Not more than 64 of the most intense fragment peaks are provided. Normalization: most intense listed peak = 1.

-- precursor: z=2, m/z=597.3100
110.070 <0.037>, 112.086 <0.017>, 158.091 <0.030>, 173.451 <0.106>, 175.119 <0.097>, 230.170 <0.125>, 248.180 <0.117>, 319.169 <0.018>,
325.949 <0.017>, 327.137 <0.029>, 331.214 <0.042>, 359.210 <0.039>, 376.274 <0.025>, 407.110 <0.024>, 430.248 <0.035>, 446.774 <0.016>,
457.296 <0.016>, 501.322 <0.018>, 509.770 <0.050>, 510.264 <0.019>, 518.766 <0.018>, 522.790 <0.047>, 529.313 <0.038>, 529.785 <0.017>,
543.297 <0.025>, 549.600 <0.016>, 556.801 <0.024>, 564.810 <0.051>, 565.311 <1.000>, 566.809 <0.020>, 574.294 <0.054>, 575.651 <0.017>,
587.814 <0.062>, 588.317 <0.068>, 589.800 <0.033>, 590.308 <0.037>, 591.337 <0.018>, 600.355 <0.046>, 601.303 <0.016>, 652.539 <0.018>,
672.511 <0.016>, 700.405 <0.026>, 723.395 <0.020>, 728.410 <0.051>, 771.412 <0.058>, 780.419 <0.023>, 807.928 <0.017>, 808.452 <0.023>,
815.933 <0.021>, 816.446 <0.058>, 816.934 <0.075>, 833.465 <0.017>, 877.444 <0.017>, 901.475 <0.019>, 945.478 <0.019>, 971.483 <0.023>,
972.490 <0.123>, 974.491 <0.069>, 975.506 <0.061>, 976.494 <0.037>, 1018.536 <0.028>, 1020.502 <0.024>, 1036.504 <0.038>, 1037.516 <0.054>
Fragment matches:
mz,ion
112.086,R-17 immonium
158.091,y1-17
175.119,y1
230.170,cleaved tag
319.169,y3
331.214,a1
359.210,b1
430.248,b2
501.322,a3
529.313,b3
565.311,precursor-64^2
588.317,precursor-18^2
600.355,b4
601.303,y6-64
728.410,b5
771.412,y8-64
Proposed peptide: (+229.16)-EAVAQM(+15.99)SGR (confidence 90%)
Calculated monoisotopic mass: 1192.6073 Da; Error: -1.6 ppm; Explained intensity: 50%; Order taken from the database: S7-G8

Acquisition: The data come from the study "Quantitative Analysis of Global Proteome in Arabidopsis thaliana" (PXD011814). Organism(s): Arabidopsis thaliana. The sample: material: seedling. The proteins were cleaved with trypsin. Acquired on Q Exactive with HCD.